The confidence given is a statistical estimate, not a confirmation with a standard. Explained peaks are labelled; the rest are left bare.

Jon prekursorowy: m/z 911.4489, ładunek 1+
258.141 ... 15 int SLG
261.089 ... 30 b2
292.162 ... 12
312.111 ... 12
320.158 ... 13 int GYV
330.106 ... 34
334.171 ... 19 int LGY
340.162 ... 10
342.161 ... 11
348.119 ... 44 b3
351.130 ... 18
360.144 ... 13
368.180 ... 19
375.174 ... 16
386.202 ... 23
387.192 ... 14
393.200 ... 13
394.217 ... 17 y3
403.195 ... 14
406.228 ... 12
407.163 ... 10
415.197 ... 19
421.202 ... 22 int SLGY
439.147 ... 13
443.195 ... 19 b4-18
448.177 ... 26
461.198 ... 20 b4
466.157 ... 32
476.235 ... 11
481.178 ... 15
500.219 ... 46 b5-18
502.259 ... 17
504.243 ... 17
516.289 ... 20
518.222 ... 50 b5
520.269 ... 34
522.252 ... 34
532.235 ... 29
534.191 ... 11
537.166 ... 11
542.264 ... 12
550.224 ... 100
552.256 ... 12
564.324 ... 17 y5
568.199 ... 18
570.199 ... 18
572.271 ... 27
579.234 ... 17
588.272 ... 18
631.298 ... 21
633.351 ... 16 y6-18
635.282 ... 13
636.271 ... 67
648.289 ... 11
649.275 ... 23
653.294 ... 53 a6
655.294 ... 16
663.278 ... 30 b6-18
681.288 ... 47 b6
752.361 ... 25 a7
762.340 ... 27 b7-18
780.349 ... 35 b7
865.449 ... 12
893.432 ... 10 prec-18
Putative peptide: MESLGYVL
Chance of being right: 99%
PTMs: none; Formula: C41H66N8O13S; Calculated monoisotopic mass: 910.4470 Da; Mass error: -5.9 ppm; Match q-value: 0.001; Taxon: Homo sapiens; Observed mass: 910.442 Da; Residues whose order the peaks leave open: M1-E2

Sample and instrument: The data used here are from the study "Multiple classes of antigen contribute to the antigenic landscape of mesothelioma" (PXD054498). Material from Homo sapiens was analysed. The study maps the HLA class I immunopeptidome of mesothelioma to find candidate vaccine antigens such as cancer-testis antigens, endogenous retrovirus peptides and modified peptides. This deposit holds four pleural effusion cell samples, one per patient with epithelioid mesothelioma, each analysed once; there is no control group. No digest: the peptides were measured without adding a protease. Source instrument: Bruker Daltonics timsTOF series.